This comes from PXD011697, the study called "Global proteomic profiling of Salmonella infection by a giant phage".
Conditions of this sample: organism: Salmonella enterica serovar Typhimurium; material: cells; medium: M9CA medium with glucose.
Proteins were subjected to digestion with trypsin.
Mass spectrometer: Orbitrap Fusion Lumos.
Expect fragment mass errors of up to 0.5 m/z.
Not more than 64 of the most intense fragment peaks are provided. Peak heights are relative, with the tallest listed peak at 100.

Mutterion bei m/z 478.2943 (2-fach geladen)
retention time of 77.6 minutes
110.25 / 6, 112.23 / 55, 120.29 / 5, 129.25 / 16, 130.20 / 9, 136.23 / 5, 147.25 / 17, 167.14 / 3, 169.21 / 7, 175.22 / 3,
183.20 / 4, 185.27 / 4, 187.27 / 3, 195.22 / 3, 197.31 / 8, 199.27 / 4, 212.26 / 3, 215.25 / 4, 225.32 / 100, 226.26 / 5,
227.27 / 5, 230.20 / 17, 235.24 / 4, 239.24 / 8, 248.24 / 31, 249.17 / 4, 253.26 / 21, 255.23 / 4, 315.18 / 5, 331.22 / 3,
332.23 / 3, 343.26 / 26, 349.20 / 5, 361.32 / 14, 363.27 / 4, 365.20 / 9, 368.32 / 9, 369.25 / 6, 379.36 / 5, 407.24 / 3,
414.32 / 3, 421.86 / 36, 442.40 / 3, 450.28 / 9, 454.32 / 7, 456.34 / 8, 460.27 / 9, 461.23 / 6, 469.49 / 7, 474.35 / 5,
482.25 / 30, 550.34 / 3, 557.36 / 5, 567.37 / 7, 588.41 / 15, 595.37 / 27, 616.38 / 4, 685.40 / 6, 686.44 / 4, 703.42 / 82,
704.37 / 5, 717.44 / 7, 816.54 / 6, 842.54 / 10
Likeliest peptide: [+26.0157]-LLDNLLTK
Reliability: probable
Monoisotopic mass: 954.5750 Da
Intensity explained: 67%
Backbone bonds with an ion: 7 of 7
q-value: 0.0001
Stretches of unproven order: none
Peak assignments: a1 112.23 | y1-18 129.25 | y1 147.25 | a2 225.32 | y2-18 230.20 | b2-18 235.24 | y2 248.24 | b2 253.26 | y3-18 or y6-18^2 343.26 | y3 361.32 | b3 368.32 | a4 454.32 | y4-18 456.34 | y4 474.35 | b4 482.25 | a5 567.37 | y5 588.41 | b5 595.37 | y6-18 685.40 | y6 703.42 | y6 iso1 704.37 | y7 816.54